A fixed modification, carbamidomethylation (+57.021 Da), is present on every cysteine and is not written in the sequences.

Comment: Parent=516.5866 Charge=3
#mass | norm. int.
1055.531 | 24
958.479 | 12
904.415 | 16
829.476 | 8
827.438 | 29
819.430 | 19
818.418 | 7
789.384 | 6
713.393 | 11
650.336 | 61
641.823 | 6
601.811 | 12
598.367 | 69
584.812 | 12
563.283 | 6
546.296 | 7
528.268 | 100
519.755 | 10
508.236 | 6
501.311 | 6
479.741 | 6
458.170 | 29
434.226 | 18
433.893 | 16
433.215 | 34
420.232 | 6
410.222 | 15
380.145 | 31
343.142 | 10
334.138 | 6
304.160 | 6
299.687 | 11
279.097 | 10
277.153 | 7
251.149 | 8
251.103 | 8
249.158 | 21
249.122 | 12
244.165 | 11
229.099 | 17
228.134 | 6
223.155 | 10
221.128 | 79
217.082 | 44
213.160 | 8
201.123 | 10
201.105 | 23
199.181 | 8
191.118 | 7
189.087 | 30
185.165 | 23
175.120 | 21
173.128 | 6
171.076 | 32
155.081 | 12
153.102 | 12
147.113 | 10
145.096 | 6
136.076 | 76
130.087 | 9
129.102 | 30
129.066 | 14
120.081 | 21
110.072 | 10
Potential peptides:
1. TDYLPMNDPTRPK 0.99
Matched intensity: 54%; Cleavages seen: 10 of 12; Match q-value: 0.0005; Protein: NADH dehydrogenase [ubiquinone] 1 alpha subcomplex subunit 12 (PSYICH_LOCUS12754, A0A9P0D4X7); Organism: Psylliodes chrysocephalus
What each peak is: 147.11 (y1), 244.17 (y2), 501.31 (y4), 598.37 (y5), 299.69 (y5(2+)), 713.39 (y6), 827.44 (y7), 958.48 (y8), 479.74 (y8(2+)), 1055.53 (y9), 528.27 (y9(2+)), 584.81 (y10(2+)), 217.08 (b2), 380.15 (b3), 129.10 (y1-H2O), 130.09 (y1-NH3), 519.76 (y9-NH3(2+)), 189.09 (a2), 201.11 (int PM-CO), 229.10 (int PM), 249.16 (int YL-CO), 251.10 (int DY-CO), 277.15 (int YL), 279.10 (int DY), 343.14 (int PMN), 458.17 (int PMND), 136.08 (immonium Y)

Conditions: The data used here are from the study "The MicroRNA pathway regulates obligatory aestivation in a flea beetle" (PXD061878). The sample analysed here came from Psylliodes chrysocephalus. Sample conditions: material: whole body, adult females (pool of 4). The digestion used trypsin. MS2 spectra: HCD, acquired on Q Exactive.